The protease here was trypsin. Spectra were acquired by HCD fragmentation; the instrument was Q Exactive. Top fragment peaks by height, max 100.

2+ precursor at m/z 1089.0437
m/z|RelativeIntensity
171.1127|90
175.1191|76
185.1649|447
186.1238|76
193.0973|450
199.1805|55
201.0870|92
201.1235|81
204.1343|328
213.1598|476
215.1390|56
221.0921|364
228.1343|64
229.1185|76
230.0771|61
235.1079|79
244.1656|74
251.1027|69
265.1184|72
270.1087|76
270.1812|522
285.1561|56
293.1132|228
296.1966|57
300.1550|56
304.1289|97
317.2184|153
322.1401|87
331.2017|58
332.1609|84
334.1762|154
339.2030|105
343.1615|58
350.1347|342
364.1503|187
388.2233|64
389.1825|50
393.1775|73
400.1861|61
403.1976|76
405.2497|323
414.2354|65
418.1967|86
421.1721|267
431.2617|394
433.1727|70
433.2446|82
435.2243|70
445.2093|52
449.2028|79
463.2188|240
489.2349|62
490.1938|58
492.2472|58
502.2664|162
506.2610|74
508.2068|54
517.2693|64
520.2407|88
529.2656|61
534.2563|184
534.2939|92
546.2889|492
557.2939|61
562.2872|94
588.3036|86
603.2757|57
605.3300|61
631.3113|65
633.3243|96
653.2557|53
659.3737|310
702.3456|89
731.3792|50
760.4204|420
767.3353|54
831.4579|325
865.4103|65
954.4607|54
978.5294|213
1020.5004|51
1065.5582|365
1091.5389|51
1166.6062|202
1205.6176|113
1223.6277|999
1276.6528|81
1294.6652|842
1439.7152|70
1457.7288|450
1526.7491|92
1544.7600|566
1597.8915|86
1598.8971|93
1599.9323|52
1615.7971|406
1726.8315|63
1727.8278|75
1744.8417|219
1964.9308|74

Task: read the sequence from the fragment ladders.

Since the precursor at m/z 1089.0437 has charge 2+, its neutral mass is 2176.073 Da.

In the y series, reading runs from the C-terminus and begins at water plus a proton (19.018):
y2 204.1343: +185.1165 = a gap, perhaps G + K
y3 317.2184: +113.0841 = L/I
y4 431.2617: +114.0433 = N
y5 546.2889: +115.0272 = D
y6 659.3737: +113.0848 = L/I
y7 760.4204: +101.0467 = T
y8 831.4579: +71.0375 = A
y9 978.5294: +147.0715 = F
y10 1065.5582: +87.0288 = S
y11 1166.6062: +101.0480 = T
y12 1223.6277: +57.0215 = G
y13 1294.6652: +71.0375 = A
y14 1457.7288: +163.0636 = Y
y15 1544.7600: +87.0312 = S
y16 1615.7971: +71.0371 = A
y17 1744.8417: +129.0446 = E
y19 1964.9308: +220.0891 = a gap, perhaps G + Y
MH+ - last y ion: 212.15 = a gap, perhaps L/I + V

Take a proton (1.007) as the start and read the b series from the N-terminus:
b2 213.1598: +212.1525 = a gap, perhaps L/I + V
b3 270.1812: +57.0214 = G
b4 433.2446: +163.0634 = Y
b5 562.2872: +129.0426 = E
b6 633.3243: +71.0371 = A
b ion 954.4607: +321.1364 = an open gap

What the steps support is [gap 212.1525]GYEASYAGTSFATLDNL[gap 185.1165]; they leave the rest open. Read L as L or I.

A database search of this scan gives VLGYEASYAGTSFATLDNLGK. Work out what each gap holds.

VL weighs 212.152, for the gap of 212.1525.
GK weighs 185.116, for the gap of 185.1165.
Whole peptide: calculated 2176.069 Da, measured 2176.073.

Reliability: confident, 99%
Fragment assignments:
- y2, 204.1343
- y3, 317.2184
- y4, 431.2617
- y5, 546.2889
- y6, 659.3737
- y7, 760.4204
- y8, 831.4579
- y9, 978.5294
- y10, 1065.5582
- y11, 1166.6062
- y12, 1223.6277
- y13, 1294.6652
- y14, 1457.7288
- y15, 1544.7600
- y16, 1615.7971
- y17, 1744.8417
- y19, 1964.9308
- b2, 213.1598
- b3, 270.1812
- b4, 433.2446
- b5, 562.2872
- b6, 633.3243
- b9, 954.4607
- y2-H2O, 186.1238
- y4-NH3, 414.2354
- y5-NH3, 529.2656
- y12-H2O, 1205.6176
- y13-H2O, 1276.6528
- y14-H2O, 1439.7152
- y15-H2O, 1526.7491
- y17-H2O, 1726.8315
- y17-NH3, 1727.8278
- b7-H2O, 702.3456
- b8-H2O, 865.4103
- a2, 185.1649
- a4, 405.2497
- a5, 534.2939
- a6, 605.3300
- int. LG, 171.1127
- int. GY-CO, 193.0973
- int. EA, 201.0870
- int. LD-CO, 201.1235
- int. TL, 215.1390
- int. GY, 221.0921
- int. NL, 228.1343
- int. LD, 229.1185
- int. DN, 230.0771
- int. YA, 235.1079
- int. SY, 251.1027
- int. YE-CO, 265.1184
- int. NLG, 285.1561
- int. YE, 293.1132
- int. ASY-H2O, 304.1289
- int. ASY, 322.1401
- int. LGY, 334.1762
- int. LDN, 343.1615
- int. GYE, 350.1347
- int. YEA, 364.1503
- int. ASYA, 393.1775
- int. DNLG, 400.1861
- int. GYEA, 421.1721
- int. LGYE, 463.2188